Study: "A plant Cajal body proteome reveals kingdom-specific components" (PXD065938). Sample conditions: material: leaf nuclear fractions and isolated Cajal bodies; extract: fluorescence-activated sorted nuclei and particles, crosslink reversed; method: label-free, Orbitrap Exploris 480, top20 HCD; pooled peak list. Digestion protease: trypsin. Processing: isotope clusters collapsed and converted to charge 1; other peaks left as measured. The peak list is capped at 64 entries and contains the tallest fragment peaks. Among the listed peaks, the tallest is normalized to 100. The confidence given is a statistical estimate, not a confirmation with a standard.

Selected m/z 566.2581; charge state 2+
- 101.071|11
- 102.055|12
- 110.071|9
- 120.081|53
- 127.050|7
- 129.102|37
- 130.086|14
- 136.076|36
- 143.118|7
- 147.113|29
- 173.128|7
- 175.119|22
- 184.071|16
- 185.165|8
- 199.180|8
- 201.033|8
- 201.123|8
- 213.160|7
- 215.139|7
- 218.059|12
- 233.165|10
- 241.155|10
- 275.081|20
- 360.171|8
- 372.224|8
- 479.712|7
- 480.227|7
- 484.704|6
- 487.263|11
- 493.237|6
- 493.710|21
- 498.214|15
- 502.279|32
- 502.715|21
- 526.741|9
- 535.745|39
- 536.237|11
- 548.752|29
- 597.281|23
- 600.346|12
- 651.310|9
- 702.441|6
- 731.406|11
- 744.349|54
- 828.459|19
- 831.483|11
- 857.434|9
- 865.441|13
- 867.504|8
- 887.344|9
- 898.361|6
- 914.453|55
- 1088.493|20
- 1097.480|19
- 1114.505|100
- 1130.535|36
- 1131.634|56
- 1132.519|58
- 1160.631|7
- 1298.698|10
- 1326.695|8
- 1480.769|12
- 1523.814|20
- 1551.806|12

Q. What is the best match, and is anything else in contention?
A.
#1 GC[Carbamidomethyl]GLFVC[Carbamidomethyl]YR (99%)

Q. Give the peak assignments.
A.
y1 175.119
y3 498.214
y4 597.281
y5 744.349
y6 857.434
y7 914.453
b2 218.059
b3 275.081
imm. F 120.081
imm. Y 136.076

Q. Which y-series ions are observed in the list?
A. y1, y3, y4, y5, y6 and y7.

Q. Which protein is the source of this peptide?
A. UPF0235 protein At5g63440 isoform X1 (LOC104246067, A0A1U7YMN1, Nicotiana sylvestris), residues 92 to 100; number of other genes with the same peptide: 1.